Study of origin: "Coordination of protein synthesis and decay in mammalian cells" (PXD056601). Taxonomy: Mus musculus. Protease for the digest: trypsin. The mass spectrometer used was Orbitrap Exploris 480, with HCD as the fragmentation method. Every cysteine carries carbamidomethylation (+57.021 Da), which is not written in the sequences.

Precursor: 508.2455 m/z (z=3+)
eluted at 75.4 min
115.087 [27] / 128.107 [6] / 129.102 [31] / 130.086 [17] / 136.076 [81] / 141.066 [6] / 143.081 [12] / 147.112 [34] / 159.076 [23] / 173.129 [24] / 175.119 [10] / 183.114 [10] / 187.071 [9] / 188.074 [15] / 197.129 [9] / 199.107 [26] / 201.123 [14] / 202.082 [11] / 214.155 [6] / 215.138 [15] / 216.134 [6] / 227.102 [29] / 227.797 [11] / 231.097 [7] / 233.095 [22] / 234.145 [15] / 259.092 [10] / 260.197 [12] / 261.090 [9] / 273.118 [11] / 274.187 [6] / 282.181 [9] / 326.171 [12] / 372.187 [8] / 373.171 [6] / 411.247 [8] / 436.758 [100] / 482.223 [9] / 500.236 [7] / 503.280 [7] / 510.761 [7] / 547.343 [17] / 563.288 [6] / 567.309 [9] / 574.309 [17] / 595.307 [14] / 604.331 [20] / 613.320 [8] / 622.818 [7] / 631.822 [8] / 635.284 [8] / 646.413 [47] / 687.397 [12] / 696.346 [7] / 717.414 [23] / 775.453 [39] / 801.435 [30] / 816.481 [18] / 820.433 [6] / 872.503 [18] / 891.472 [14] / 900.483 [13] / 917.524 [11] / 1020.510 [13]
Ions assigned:
129.102  y1-H2O
130.086  y1-NH3
147.112  y1
216.134  y2-H2O
233.095  a2
234.145  y2
261.090  b2
510.761  y9(2+)
567.309  y10(2+)
622.818  y11-H2O(2+)
631.822  y11(2+)
696.346  y12(2+)
820.433  y7
891.472  y8
1020.510  y9
Potential peptides:
  MEELEAGRELMSK	99%
Mods: none | Chemical formula: C62H107N17O23S2 | Calculated monoisotopic mass: 1521.7167 Da | Mass error: -1.3 ppm | Cleavages seen: 8 of 12 | Protein: Galactokinase (Galk1, Q9R0N0) | Precursor neutral mass: 1521.715 Da
Further peaks fit a co-eluting peptide: DAYSGGAVNLYHVR/3 at m/z 507.92, with y1 175.119, b2 187.071, y2 274.187, y3 411.247, y4 574.309, y5 687.397, y6 801.435